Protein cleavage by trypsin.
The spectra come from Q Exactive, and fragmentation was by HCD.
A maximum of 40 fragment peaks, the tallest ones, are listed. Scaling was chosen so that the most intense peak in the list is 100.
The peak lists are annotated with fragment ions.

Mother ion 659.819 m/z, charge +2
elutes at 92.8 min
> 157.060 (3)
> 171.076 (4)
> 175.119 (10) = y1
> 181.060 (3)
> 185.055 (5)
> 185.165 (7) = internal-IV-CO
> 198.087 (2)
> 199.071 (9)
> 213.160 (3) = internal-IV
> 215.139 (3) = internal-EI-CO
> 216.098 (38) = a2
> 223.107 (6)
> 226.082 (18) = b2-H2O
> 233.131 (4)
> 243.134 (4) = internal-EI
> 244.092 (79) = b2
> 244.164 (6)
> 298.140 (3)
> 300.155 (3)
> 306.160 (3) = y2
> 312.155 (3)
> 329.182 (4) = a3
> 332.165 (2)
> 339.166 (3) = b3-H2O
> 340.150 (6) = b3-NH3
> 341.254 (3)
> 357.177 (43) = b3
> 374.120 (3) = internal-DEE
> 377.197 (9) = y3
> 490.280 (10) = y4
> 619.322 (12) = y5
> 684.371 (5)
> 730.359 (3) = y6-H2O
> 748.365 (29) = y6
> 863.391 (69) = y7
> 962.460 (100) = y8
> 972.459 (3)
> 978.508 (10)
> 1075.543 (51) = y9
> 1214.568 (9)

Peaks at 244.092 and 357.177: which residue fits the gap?
Delta = 113.085; match: leucine or isoleucine (L/I) (residue mass 113.084).

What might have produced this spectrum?
NEIVDEEIAMR
Match probability: 99%
Could also be: none in contention

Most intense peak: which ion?
m/z 962.460 is y8: the last 8 residues (VDEEIAMR), charge 1+.